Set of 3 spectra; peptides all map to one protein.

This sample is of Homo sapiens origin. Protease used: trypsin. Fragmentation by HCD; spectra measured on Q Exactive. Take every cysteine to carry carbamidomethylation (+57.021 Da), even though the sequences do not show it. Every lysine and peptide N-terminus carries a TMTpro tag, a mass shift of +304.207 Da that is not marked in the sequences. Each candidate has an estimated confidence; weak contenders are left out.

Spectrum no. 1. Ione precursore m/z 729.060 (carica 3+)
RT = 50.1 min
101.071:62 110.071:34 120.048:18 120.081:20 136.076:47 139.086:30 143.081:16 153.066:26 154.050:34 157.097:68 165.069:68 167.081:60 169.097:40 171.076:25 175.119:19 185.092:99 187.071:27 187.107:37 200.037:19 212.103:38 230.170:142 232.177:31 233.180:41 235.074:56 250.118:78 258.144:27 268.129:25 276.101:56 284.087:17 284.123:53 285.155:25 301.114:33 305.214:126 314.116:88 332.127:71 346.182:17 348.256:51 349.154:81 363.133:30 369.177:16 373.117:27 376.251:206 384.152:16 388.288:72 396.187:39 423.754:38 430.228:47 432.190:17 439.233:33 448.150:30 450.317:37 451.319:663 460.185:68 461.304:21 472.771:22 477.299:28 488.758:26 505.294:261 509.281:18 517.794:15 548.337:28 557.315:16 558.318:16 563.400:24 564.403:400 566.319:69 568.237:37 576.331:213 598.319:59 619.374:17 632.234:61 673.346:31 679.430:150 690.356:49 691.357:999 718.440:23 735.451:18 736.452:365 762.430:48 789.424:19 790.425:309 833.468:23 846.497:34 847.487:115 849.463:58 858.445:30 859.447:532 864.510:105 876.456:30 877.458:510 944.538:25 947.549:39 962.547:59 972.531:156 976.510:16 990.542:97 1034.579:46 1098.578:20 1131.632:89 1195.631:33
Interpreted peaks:
451.32 → y1 +K
564.40 → y2 +L
679.43 → y3 +D
736.45 → y4 +G
864.51 → y5 +Q
1098.58 → y7 +SM[+15.9949]
1195.63 → y8 +P
598.32 → y8++
376.25 → b1 +A
505.29 → b2 +E
576.33 → b3 +A
691.36 → b4 +D
790.43 → b5 +V
877.46 → b6 +S
990.54 → b7 +L
718.44 → y4-H2O
846.50 → y5-H2O
847.49 → y5-NH3
423.75 → y5-H2O++
947.55 → y6-CH4SO
1034.58 → y7-CH4SO
1131.63 → y8-CH4SO
566.32 → y8-CH4SO++
558.32 → b3-H2O
673.35 → b4-H2O
859.45 → b6-H2O
972.53 → b7-H2O
348.26 → a1
477.30 → a2
548.34 → a3
762.43 → a5
849.46 → a6
962.55 → a7
157.10 → internal PS-CO
167.08 → internal PS-H2O
169.10 → internal VS-H2O
185.09 → internal PS
187.07 → internal AD
187.11 → internal VS
235.07 → internal SM[+15.9949]
276.10 → internal M[+15.9949]Q
301.11 → internal QGD
314.12 → internal PSM[+15.9949]-H2O
332.13 → internal PSM[+15.9949]
363.13 → internal SM[+15.9949]Q
448.15 → internal M[+15.9949]QGD
460.19 → internal PSM[+15.9949]Q
632.23 → internal PSM[+15.9949]QGD
101.07 → immonium Q
305.21 → cleaved tag
Rank 1: AEADVSLPSM[+15.9949]QGDLK (99%)

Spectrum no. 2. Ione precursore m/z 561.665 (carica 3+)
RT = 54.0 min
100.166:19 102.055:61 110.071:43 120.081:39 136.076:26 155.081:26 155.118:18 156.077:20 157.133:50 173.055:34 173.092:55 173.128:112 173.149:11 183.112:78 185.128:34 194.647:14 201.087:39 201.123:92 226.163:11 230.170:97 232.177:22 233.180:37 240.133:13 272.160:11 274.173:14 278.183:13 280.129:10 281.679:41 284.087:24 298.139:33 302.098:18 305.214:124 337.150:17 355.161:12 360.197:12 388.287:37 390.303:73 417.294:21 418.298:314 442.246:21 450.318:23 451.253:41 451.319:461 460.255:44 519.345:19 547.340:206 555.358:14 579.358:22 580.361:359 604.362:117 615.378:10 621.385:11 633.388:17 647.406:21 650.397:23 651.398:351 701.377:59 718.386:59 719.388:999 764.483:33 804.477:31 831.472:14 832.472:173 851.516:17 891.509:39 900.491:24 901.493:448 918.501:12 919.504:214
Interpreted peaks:
451.32 → y1 +K
226.16 → y1++
580.36 → y2 +E
651.40 → y3 +A
764.48 → y4 +L
851.52 → y5 +S
418.30 → b1 +L
547.34 → b2 +E
604.36 → b3 +G
719.39 → b4 +D
832.47 → b5 +L
919.50 → b6 +S
281.68 → y2-H2O++
633.39 → y3-H2O
701.38 → b4-H2O
901.49 → b6-H2O
390.30 → a1
519.35 → a2
804.48 → a5
891.51 → a6
157.13 → internal LA-CO
173.06 → internal GD
173.09 → internal AE-CO
173.13 → internal LS-CO
183.11 → internal LS-H2O
185.13 → internal LA
201.09 → internal AE
201.12 → internal LS
272.16 → internal SLA
284.09 → internal EGD-H2O
302.10 → internal EGD
102.06 → immonium E
305.21 → cleaved tag
Rank 1: LEGDLSLAEK (99%)

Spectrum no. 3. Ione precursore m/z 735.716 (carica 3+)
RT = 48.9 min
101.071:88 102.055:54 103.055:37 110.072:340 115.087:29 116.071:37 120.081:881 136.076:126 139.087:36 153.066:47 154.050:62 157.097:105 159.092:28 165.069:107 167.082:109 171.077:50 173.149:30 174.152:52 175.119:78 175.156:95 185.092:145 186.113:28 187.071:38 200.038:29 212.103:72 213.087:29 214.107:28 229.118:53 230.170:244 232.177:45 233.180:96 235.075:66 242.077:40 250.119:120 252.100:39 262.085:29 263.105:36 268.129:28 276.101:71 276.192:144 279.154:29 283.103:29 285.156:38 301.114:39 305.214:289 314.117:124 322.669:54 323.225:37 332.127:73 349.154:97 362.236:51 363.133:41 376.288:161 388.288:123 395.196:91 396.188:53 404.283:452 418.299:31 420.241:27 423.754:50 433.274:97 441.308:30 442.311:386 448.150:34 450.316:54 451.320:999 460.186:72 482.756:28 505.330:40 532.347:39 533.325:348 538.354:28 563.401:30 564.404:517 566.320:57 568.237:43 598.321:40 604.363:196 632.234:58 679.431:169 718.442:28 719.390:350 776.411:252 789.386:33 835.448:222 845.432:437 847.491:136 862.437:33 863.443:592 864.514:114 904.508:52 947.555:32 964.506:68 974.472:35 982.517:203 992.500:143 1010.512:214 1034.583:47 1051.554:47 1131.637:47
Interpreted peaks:
451.32 → y1 +K
564.40 → y2 +L
679.43 → y3 +D
864.51 → y5 +QG
598.32 → y8++ +PSM[+15.9949]
404.28 → b1 +V
533.33 → b2 +E
604.36 → b3 +A
719.39 → b4 +D
776.41 → b5 +G
863.44 → b6 +S
1010.51 → b7 +F
718.44 → y4-H2O
847.49 → y5-NH3
423.75 → y5-H2O++
947.56 → y6-CH4SO
1034.58 → y7-CH4SO
1131.64 → y8-CH4SO
566.32 → y8-CH4SO++
845.43 → b6-H2O
992.50 → b7-H2O
376.29 → a1
505.33 → a2
835.45 → a6
982.52 → a7
157.10 → internal PS-CO
167.08 → internal PS-H2O
185.09 → internal PS
187.07 → internal AD
229.12 → internal DL
235.08 → internal SM[+15.9949]
276.10 → internal M[+15.9949]Q
301.11 → internal QGD
314.12 → internal PSM[+15.9949]-H2O
332.13 → internal PSM[+15.9949]
363.13 → internal SM[+15.9949]Q
448.15 → internal M[+15.9949]QGD
460.19 → internal PSM[+15.9949]Q
632.23 → internal PSM[+15.9949]QGD
101.07 → immonium Q
102.06 → immonium E
120.08 → immonium F
305.21 → cleaved tag
Rank 1: VEADGSFPSM[+15.9949]QGDLK (99%)

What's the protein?
Protein AHNAK2 (AHNAK2, Q8IVF2).